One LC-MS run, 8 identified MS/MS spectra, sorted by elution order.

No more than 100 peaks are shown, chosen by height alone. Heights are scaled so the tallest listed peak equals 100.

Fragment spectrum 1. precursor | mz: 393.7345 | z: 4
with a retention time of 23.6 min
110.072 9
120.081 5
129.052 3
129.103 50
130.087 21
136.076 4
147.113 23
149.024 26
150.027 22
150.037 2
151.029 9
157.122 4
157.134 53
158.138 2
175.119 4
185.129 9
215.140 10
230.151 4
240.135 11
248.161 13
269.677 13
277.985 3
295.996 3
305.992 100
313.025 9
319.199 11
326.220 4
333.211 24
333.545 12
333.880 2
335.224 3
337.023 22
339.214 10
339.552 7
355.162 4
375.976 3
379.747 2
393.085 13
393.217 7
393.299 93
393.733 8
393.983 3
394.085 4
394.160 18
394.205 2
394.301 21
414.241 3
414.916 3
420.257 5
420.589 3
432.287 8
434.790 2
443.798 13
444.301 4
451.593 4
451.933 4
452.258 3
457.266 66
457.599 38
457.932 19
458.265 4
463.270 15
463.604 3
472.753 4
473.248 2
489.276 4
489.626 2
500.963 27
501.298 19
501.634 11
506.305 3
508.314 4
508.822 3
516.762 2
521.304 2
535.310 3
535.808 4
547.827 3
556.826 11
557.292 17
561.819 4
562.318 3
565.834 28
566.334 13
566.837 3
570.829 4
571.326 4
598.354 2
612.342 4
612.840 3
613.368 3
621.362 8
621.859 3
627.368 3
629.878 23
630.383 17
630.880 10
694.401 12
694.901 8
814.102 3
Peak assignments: a2 (157.134) | y1-H2O (129.103) | y10²⁺ (565.834) | y13³⁺ (500.963) | y11²⁺ (629.878) | y1 (147.113) | y1-NH3 (130.087) | y13³⁺ 13C (501.298) | y11²⁺ 13C (630.383) | b5 (557.292) | y12³⁺ (463.270) | y10²⁺ 13C (566.334) | y8²⁺ (443.798) | y2 (248.161) | y12²⁺ (694.401) | y3 (319.199) | y13³⁺ 13C2 (501.634) | y10-H2O²⁺ (556.826) | y9³⁺ (339.214) | y11²⁺ 13C2 (630.880) | b2 (185.129) | y11-NH3²⁺ (621.362) | y12²⁺ 13C (694.901) | y4 (432.287) | p⁴⁺ (393.733) | y11³⁺ (420.257) | b10-H2O²⁺ (561.819) | b10²⁺ 13C (571.326) | y8²⁺ 13C (444.301) | y2-H2O (230.151) | b10²⁺ (570.829) | y9²⁺ (508.314) | p⁴⁺ 13C (393.983) | y10²⁺ 13C2 (566.837) | y13⁴⁺ (375.976) | b10-H2O²⁺ 13C (562.318) | y11-NH3²⁺ 13C (621.859) | y11³⁺ 13C (420.589) | b11²⁺ (627.368) | y12³⁺ 13C (463.604) | y7²⁺ (379.747) | a2 13C (158.138) | y8-H2O²⁺ (434.790)
Proposed peptide: ALEKDEKRAVLATK
Estimated confidence: very strong

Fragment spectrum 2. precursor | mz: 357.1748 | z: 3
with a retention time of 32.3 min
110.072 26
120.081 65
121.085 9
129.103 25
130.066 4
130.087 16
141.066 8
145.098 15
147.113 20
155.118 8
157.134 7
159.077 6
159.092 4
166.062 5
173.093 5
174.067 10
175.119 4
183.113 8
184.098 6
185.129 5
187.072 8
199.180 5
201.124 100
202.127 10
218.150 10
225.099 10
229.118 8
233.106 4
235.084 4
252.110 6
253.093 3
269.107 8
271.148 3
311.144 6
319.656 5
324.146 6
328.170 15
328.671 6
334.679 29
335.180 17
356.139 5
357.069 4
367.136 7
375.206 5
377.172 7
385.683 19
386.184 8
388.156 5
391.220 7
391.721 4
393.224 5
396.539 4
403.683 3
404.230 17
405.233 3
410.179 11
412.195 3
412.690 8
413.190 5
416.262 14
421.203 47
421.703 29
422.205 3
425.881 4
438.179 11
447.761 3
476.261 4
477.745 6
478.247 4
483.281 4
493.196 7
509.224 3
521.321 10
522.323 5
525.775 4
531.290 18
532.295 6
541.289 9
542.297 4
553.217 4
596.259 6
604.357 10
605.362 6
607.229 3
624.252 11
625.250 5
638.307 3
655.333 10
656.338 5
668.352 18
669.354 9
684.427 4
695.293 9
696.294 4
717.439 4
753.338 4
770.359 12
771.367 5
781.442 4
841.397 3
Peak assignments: a2 (201.124) | y7²⁺ (421.203) | y7²⁺ 13C (421.703) | immonium H (110.072) | y1-H2O (129.103) | y1 (147.113) | y6²⁺ (385.683) | y3 (404.230) | y1-NH3 (130.087) | y5²⁺ (328.170) | y6 (770.359) | a2 13C (202.127) | y5 (655.333) | y2 (218.150) | y4 (541.289) | internal AD (187.072) | y7-NH3²⁺ (412.690) | b2 (229.118) | y6²⁺ 13C (386.184) | internal LA-CO (157.134) | internal DNH (367.136) | y6-NH3²⁺ (377.172) | y8²⁺ (477.745) | internal NH (252.110) | internal HW (324.146) | internal AD-CO (159.077) | y5²⁺ 13C (328.671) | internal LA (185.129) | y6 13C (771.367) | y5-NH3²⁺ (319.656) | y5 13C (656.338) | y7-NH3²⁺ 13C (413.190) | y6-NH3 (753.338) | immonium W (159.092) | y4 13C (542.297) | internal DNHW (553.217) | y8²⁺ 13C (478.247) | y7 (841.397) | internal NHWA (509.224) | y4²⁺ (271.148) | y7²⁺ 13C2 (422.205) | y7-H2O²⁺ (412.195) | y5-NH3 (638.307) | y3 13C (405.233)
Proposed peptide: N[Deamidated]LADNHWAK
Estimated confidence: very strong

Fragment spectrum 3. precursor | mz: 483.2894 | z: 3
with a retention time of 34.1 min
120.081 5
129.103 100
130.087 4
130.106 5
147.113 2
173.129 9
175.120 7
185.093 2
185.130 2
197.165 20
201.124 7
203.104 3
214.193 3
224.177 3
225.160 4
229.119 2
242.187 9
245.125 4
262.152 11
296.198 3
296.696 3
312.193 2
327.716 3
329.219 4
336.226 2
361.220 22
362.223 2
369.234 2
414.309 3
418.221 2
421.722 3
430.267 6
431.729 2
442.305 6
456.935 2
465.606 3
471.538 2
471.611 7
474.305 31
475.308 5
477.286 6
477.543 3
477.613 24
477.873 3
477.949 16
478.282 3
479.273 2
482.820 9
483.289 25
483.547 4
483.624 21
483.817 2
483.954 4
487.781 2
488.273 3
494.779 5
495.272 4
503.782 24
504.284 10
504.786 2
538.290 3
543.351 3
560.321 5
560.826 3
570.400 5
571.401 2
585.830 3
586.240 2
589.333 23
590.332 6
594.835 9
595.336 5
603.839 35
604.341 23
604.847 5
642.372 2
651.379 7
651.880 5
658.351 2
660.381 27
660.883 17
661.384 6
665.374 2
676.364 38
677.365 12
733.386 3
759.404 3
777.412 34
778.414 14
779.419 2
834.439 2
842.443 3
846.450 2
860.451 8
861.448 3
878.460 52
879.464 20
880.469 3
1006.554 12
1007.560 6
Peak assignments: y8 (878.460) | y6 (676.364) | y11²⁺ (603.839) | y7 (777.412) | y4 (474.305) | y12²⁺ (660.381) | p³⁺ (483.289) | y9²⁺ (503.782) | p-NH3³⁺ (477.613) | y11²⁺ 13C (604.341) | y5 (589.333) | y3 (361.220) | p³⁺ 13C (483.624) | y8 13C (879.464) | y12²⁺ 13C (660.883) | p-NH3³⁺ 13C (477.949) | y7 13C (778.414) | y9 (1006.554) | y6 13C (677.365) | y2 (262.152) | y9²⁺ 13C (504.284) | internal IS-CO (173.129) | b2 (242.187) | y11-H2O²⁺ (594.835) | y8-H2O (860.451) | y1 (175.120) | y12-H2O²⁺ (651.379) | internal IS (201.124) | b8²⁺ (430.267) | p-H2O³⁺ (477.286) | b4 (442.305) | y5 13C (590.332) | y9 13C (1007.560) | y12²⁺ 13C2 (661.384) | y4 13C (475.308) | y12-H2O²⁺ 13C (651.880) | y11-H2O²⁺ 13C (595.336) | b5 (570.400) | y11²⁺ 13C2 (604.847) | y10²⁺ (560.321) | y9-H2O²⁺ (494.779) | p³⁺ 13C2 (483.954) | b3 (329.219) | y9-NH3²⁺ (495.272) | b2-NH3 (225.160) | y2-NH3 (245.125) | y8 13C2 (880.469) | a4 (414.309) | y8-H2O 13C (861.448) | b2-H2O (224.177) | y10²⁺ 13C (560.826) | y7-H2O (759.404) | b6-NH3²⁺ (327.716) | a2 (214.193) | p-NH3³⁺ 13C2 (478.282) | internal TT (203.104) | internal TT-H2O (185.093) | b9²⁺ (487.781) | b3-NH3 (312.193) | b5 13C (571.401) | y6-H2O (658.351) | y3 13C (362.223) | y7 13C2 (779.419) | b6²⁺ (336.226) | internal DL (229.119) | y9²⁺ 13C2 (504.786)
Proposed peptide: KISLKTTSDLVSR
Estimated confidence: very strong

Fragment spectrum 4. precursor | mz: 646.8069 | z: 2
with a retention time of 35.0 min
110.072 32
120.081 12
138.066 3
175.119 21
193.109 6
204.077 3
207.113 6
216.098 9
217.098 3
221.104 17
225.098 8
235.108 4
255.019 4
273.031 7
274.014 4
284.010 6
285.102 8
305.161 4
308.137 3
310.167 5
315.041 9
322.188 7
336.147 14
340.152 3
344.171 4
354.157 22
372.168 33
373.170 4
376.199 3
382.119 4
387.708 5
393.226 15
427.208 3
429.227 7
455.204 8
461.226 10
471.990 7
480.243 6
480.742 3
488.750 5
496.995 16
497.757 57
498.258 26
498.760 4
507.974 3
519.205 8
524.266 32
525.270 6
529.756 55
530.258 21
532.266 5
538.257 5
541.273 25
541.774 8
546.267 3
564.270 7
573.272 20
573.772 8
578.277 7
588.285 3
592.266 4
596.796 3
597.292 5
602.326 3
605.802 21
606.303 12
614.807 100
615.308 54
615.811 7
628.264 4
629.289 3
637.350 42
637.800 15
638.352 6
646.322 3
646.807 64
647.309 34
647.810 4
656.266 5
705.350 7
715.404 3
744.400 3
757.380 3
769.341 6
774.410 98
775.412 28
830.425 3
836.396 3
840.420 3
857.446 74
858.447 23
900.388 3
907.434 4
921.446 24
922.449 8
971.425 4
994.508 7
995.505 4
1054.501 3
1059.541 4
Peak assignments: p-CH4SO²⁺ (614.807) | y6 (774.410) | y7-CH4SO (857.446) | p²⁺ (646.807) | y8-CH4SO²⁺ (497.757) | y8²⁺ (529.756) | p-CH4SO²⁺ 13C (615.308) | y5 (637.350) | p²⁺ 13C (647.309) | b3 (372.168) | y4 (524.266) | immonium H (110.072) | y6 13C (775.412) | y8-CH4SO²⁺ 13C (498.258) | y9-CH4SO²⁺ (541.273) | y7 (921.446) | y7-CH4SO 13C (858.447) | b3-H2O (354.157) | y1 (175.119) | y8²⁺ 13C (530.258) | y9²⁺ (573.272) | p-H2O²⁺ (637.800) | y3 (393.226) | immonium F (120.081) | y7²⁺ (461.226) | b4 (519.205) | b4-CH4SO (455.204) | y7 13C (922.449) | y9²⁺ 13C (573.772) | internal HM[Oxidation] (285.102) | internal SH (225.098) | y9-CH4SO²⁺ 13C (541.774) | y2 (322.188) | y7-CH4SO²⁺ (429.227) | y8-CH4SO (994.508) | p-CH4SO²⁺ 13C2 (615.811) | b6-CH4SO (705.350) | y9-H2O²⁺ (564.270) | y5 13C (638.352) | a2 (207.113) | y4 13C (525.270) | b6 (769.341) | y6²⁺ (387.708) | b5 (656.266) | y2-NH3 (305.161) | a3 (344.171) | p²⁺ 13C2 (647.810) | b2 (235.108) | b8 (971.425) | b5-CH4SO (592.266) | y8-CH4SO²⁺ 13C2 (498.760) | y8-CH4SO 13C (995.505) | a5 (628.264) | b3 13C (373.170) | y6-NH3 (757.380) | b9-CH4SO (1054.501) | y3-NH3 (376.199) | b7 (900.388) | b2-H2O (217.098)
Proposed peptide: FSHM[Oxidation]HLMAFR
Estimated confidence: very strong

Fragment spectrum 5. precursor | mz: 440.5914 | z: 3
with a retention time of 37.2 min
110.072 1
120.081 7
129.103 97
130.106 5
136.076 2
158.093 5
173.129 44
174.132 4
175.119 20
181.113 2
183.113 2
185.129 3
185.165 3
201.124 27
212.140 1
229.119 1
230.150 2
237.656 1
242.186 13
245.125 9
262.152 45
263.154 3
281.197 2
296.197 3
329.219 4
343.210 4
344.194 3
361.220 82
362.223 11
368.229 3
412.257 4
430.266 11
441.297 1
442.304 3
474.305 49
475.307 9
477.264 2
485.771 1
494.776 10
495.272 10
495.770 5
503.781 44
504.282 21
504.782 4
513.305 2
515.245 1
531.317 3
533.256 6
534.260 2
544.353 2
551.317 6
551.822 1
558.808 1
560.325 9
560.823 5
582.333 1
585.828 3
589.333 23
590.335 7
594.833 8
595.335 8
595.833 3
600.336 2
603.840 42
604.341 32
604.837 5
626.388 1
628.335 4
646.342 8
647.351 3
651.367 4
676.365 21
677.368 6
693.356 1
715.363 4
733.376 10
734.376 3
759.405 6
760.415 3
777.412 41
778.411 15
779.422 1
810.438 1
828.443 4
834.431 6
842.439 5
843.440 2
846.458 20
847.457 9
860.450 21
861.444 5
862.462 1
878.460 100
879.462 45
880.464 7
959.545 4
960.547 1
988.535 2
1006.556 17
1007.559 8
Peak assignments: y8 (878.460) | y3 (361.220) | y4 (474.305) | y2 (262.152) | y8 13C (879.462) | y9²⁺ (503.781) | a2 (173.129) | y11²⁺ (603.840) | y7 (777.412) | y11²⁺ 13C (604.341) | b2 (201.124) | y5 (589.333) | y8-H2O (860.450) | y9²⁺ 13C (504.282) | y6 (676.365) | b8 (846.458) | y1 (175.119) | y9 (1006.556) | y7 13C (778.411) | internal LK (242.186) | y3 13C (362.223) | internal SLKT (430.266) | y9-H2O²⁺ (494.776) | b8 13C (847.457) | y4 13C (475.307) | y2-NH3 (245.125) | y10²⁺ (560.325) | y9 13C (1007.559) | y11-H2O²⁺ 13C (595.335) | y11-H2O²⁺ (594.833) | y5 13C (590.335) | y8 13C2 (880.464) | y6 13C (677.368) | y10-H2O²⁺ (551.317) | y7-H2O (759.405) | y11²⁺ 13C2 (604.837) | y1-NH3 (158.093) | y10²⁺ 13C (560.823) | b9 (959.545) | y3-H2O (343.210) | y9²⁺ 13C2 (504.782) | b8-H2O (828.443) | internal SLK (329.219) | a2 13C (174.132) | y2 13C (263.154) | y11-H2O²⁺ 13C2 (595.833) | y3-NH3 (344.194) | y7-H2O 13C (760.415) | b3-H2O (296.197) | b4 (442.304) | b2-H2O (183.113) | y3²⁺ (181.113) | internal KT (230.150) | internal DL (229.119) | internal KT-H2O (212.140) | b6-H2O (626.388) | y4²⁺ (237.656) | y10-H2O²⁺ 13C (551.822) | b9 13C (960.547)
Proposed peptide: ISLKTTSDLVSR
Estimated confidence: very strong

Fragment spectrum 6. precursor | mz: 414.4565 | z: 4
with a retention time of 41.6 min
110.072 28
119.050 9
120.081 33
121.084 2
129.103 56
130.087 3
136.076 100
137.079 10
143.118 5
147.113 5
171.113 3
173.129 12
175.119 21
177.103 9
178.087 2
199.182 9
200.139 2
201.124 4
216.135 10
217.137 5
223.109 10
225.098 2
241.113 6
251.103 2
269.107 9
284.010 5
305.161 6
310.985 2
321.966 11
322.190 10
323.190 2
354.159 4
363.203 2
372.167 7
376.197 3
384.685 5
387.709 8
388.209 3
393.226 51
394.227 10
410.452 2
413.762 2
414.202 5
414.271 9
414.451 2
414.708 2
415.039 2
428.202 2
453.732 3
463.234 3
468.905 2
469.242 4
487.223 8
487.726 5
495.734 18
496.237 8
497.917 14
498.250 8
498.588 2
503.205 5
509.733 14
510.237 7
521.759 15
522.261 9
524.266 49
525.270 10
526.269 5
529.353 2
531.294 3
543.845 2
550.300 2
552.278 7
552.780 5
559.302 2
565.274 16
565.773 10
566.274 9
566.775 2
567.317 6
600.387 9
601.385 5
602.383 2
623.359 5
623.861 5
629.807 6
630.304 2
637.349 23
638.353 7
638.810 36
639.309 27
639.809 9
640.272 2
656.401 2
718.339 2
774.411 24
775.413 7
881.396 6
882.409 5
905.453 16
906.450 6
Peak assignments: immonium Y (136.076) | y3 (393.226) | y4 (524.266) | y10²⁺ (638.810) | immonium F (120.081) | immonium H (110.072) | y10²⁺ 13C (639.309) | y6 (774.411) | y5 (637.349) | y1 (175.119) | y7 (905.453) | y9²⁺ (565.274) | y8²⁺ (521.759) | b8²⁺ (509.733) | y12³⁺ (497.917) | a2 (223.109) | y9²⁺ 13C (565.773) | y4 13C (525.270) | internal SK (216.135) | immonium Y 13C (137.079) | y3 13C (394.227) | y2 (322.190) | y9²⁺ 13C2 (566.274) | internal HM (269.107) | y8²⁺ 13C (522.261) | y10²⁺ 13C2 (639.809) | y6²⁺ (387.709) | y12³⁺ 13C (498.250) | y6 13C (775.413) | b8²⁺ 13C (510.237) | y5 13C (638.353) | internal FSH (372.167) | y2-NH3 (305.161) | y7 13C (906.450) | b7 (881.396) | y10-H2O²⁺ (629.807) | internal HM-CO (241.113) | y4 13C2 (526.269) | internal FSHM (503.205) | internal FSH-H2O (354.159) | y3-NH3 (376.197) | y6²⁺ 13C (388.209) | y12³⁺ 13C2 (498.588) | b2 (251.103) | y10-H2O²⁺ 13C (630.304) | internal SH (225.098) | y9²⁺ 13C3 (566.775) | y11³⁺ (468.905) | internal SKF (363.203) | immonium F 13C (121.084) | y2 13C (323.190)
Proposed peptide: YSKFSHMHLMAFR
Estimated confidence: very strong

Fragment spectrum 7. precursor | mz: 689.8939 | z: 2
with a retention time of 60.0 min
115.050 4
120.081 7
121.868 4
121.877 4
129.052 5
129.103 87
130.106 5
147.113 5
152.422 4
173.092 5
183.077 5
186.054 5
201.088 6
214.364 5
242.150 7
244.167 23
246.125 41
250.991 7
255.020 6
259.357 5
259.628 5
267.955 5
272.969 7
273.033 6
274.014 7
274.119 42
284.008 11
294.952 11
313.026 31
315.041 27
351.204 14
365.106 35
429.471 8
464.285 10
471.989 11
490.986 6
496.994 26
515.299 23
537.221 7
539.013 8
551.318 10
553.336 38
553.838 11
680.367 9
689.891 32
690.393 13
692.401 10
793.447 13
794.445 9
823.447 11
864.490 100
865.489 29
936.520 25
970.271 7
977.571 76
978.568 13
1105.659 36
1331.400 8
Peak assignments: y8 (864.490) | y1-H2O (129.103) | y9 (977.571) | b2 (274.119) | a2 (246.125) | y10²⁺ (553.336) | y10 (1105.659) | p²⁺ (689.891) | y8 13C (865.489) | b4 (515.299) | y3 (351.204) | y7 (793.447) | y9 13C (978.568) | p²⁺ 13C (690.393) | y10²⁺ 13C (553.838) | y4 (464.285) | y5 (551.318) | y7 13C (794.445) | y6 (680.367) | immonium F (120.081) | y1 (147.113) | y1-H2O 13C (130.106)
Proposed peptide: SWKIAIESLGFK
Estimated confidence: very strong

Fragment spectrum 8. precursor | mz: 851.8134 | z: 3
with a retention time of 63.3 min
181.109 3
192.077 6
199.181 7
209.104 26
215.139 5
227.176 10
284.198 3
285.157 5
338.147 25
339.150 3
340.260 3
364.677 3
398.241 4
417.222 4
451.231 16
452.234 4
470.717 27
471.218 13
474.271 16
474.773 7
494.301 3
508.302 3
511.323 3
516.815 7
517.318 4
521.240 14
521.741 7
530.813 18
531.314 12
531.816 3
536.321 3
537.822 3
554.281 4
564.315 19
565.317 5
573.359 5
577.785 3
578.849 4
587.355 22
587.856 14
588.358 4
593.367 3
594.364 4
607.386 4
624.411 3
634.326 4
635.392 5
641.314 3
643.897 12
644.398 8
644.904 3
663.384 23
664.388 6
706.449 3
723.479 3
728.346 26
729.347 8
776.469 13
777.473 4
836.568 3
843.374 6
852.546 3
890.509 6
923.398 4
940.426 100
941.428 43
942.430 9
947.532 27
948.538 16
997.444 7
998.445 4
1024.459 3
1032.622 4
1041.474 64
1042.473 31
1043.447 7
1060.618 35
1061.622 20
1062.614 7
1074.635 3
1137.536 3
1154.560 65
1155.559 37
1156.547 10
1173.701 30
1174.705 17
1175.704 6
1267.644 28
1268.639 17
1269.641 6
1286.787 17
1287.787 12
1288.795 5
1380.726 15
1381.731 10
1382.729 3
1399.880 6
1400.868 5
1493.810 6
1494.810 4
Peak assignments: y8 (940.426) | y10 (1154.560) | y9 (1041.474) | y8 13C (941.428) | y10 13C (1155.559) | b10 (1060.618) | y9 13C (1042.473) | b11 (1173.701) | y11 (1267.644) | y8²⁺ (470.717) | b9 (947.532) | b2 (209.104) | y6 (728.346) | b3 (338.147) | b6 (663.384) | b11²⁺ (587.355) | b10 13C (1061.622) | b5 (564.315) | b10²⁺ (530.813) | b12 (1286.787) | b11 13C (1174.705) | y11 13C (1268.639) | b9²⁺ (474.271) | b9 13C (948.538) | b4 (451.231) | y12 (1380.726) | y9²⁺ (521.240) | b11²⁺ 13C (587.856) | y8²⁺ 13C (471.218) | b7 (776.469) | b10²⁺ 13C (531.314) | b12²⁺ (643.897) | b12 13C (1287.787) | y12 13C (1381.731) | internal LL (227.176) | y8 13C2 (942.430) | y6 13C (729.347) | b12²⁺ 13C (644.398) | b9²⁺ 13C (474.773) | internal LL-CO (199.181) | y9²⁺ 13C (521.741) | y7 (843.374) | b6 13C (664.388) | b13 (1399.880) | b11 13C2 (1175.704) | b8 (890.509) | y11 13C2 (1269.641) | y13 (1493.810) | internal LNG (285.157) | a6 (635.392) | b5 13C (565.317) | b12 13C2 (1288.795) | internal IT (215.139) | b7 13C (777.473) | a10 (1032.622) | y8-NH3 (923.398) | b11²⁺ 13C2 (588.358) | internal LNGL (398.241) | y4 (554.281) | y11²⁺ (634.326) | y3 (417.222) | y13 13C (1494.810) | b4 13C (452.234) | b10²⁺ 13C2 (531.816) | a2 (181.109) | b12²⁺ 13C2 (644.904) | y12 13C2 (1382.729) | y10²⁺ (577.785) | y5 (641.314) | internal LLL (340.260) | a5 (536.321) | y6²⁺ (364.677) | b3 13C (339.150) | internal GLL (284.198) | y10-NH3 (1137.536)
Proposed peptide: AHELLVLNGLLLIITPDSSHQNR
Estimated confidence: very strong

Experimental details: The sample analysed here came from Homo sapiens. The protease used was trypsin. Note that fragmentation was by HCD.